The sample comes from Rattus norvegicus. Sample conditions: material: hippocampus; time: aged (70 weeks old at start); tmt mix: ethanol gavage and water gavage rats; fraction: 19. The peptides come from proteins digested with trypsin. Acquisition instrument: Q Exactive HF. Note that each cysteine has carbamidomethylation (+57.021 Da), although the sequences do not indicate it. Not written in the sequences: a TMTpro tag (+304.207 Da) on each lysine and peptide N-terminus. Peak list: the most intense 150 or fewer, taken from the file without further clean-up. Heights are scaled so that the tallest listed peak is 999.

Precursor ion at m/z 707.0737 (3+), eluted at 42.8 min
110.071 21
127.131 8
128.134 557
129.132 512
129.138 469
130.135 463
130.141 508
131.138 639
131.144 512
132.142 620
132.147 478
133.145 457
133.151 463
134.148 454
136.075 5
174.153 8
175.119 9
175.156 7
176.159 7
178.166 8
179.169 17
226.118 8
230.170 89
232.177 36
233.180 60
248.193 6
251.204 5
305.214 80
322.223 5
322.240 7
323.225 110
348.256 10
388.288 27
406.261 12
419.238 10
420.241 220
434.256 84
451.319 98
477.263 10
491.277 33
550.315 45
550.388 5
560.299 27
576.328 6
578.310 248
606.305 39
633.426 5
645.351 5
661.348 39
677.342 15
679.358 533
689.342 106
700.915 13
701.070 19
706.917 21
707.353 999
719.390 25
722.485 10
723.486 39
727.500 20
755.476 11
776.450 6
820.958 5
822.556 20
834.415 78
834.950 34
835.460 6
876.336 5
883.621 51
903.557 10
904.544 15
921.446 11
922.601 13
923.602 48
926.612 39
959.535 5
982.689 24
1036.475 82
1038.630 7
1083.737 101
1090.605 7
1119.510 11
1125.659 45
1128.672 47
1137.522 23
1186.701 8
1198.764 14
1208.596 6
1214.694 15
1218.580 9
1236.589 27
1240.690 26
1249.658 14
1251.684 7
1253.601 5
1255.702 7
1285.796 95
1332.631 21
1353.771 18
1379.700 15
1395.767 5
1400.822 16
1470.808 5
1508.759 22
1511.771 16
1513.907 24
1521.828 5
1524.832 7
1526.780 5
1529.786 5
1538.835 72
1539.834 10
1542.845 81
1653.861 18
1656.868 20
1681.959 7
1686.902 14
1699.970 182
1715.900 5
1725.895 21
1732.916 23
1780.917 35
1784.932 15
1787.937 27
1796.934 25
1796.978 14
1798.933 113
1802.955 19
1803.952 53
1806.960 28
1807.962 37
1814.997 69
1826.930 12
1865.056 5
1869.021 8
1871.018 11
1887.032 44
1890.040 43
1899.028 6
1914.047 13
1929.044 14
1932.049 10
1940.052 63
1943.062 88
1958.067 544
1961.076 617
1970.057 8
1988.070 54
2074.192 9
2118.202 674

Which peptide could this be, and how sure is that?
#1 N(+0.98)GEIDSDTVKK | 99%

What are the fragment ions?
y1: 451.319
y2: 883.621
y3: 982.689
y4: 1083.737
y5: 1198.764
y6: 1285.796
y7: 1400.822
y7(2+): 700.915
y8: 1513.907
y10: 1699.970
b1: 420.241
b2: 477.263
b3: 606.305
b4: 719.390
b5: 834.415
b6: 921.446
b7: 1036.475
b8: 1137.522
b9: 1236.589
b10(2+): 834.950
y10-H2O: 1681.959
b8-H2O: 1119.510
b9-H2O: 1218.580
a3: 578.310
a9: 1208.596
precursor-H2O(3+): 701.070
int TVK: 633.426
cleaved tag: 305.214
reporter: 127.131
reporter: 128.134
reporter: 129.132
reporter: 129.138
reporter: 130.135
reporter: 130.141
reporter: 131.138
reporter: 131.144
reporter: 132.142
reporter: 132.147
reporter: 133.145
reporter: 133.151
reporter: 134.148

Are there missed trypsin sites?
1 found, after K10.

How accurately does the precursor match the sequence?
Since the calculated m/z is 707.0736, the error works out to +0.1 ppm.

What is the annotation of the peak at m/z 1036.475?
Peak at m/z 1036.475, assigned b7: the first 7 residues (NGEIDSD), charge 1+.